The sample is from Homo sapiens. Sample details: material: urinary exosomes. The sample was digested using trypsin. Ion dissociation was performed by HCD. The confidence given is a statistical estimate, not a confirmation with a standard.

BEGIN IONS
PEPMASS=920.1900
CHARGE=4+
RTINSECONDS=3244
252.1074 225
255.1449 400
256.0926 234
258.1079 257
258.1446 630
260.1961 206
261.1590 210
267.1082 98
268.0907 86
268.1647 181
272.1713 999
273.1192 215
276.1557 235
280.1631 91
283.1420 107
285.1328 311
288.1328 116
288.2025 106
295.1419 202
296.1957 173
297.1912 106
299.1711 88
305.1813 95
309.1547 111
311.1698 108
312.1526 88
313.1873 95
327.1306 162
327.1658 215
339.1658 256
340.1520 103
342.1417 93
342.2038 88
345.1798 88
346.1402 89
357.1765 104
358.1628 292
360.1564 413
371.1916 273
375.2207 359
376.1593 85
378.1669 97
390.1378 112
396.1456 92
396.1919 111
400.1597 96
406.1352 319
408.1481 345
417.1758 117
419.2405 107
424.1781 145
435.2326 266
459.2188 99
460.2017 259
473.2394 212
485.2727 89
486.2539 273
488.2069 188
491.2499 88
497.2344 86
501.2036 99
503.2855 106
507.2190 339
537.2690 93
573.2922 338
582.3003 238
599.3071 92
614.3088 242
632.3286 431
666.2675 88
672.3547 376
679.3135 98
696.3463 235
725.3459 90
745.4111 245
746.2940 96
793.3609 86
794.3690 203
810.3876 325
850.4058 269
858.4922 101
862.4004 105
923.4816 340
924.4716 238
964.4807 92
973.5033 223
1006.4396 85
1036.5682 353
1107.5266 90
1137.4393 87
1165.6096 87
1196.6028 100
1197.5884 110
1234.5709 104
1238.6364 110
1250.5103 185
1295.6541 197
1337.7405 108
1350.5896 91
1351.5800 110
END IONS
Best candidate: SKEDLVSQGFTEFTIEDFHNTFMDLIEQVEK via the M+1 peak
Confidence in the match: 0.85
Runners-up: something unlisted, probability 0.15
Modified residues: none
Formula: C164H246N38O56S
Calculated monoisotopic mass: 3675.7291 Da
Matched intensity: 35%
Protein: Ubiquitin thioesterase OTUB1 (OTUB1, Q96FW1)
Neutral mass: 3676.731 Da (M+1 peak)
Residues the ladder does not order: S1-E3, S7-M23, E30-K31
Peak assignments:
y2-H2O	258.1446
internal SQG	273.1192
y2	276.1557
b3-H2O	327.1658
internal EQV-H2O	339.1658
internal EDL-H2O	340.1520
internal DLI	342.2038
b3	345.1798
internal EQV	357.1765
internal EDL	358.1628
internal MDL	360.1564
b7-H2O++	371.1916
y3	375.2207
internal FTE	378.1669
internal DFH	400.1597
b4	460.2017
y4-H2O	485.2727
y4-NH3	486.2539
internal EFTI	491.2499
y4	503.2855
b10-H2O++	537.2690
b5	573.2922
y5-H2O	614.3088
y5	632.3286
b6	672.3547
y12-NH3++	725.3459
y6	745.4111
y7	858.4922
y8	973.5033
y20-NH3++	1234.5709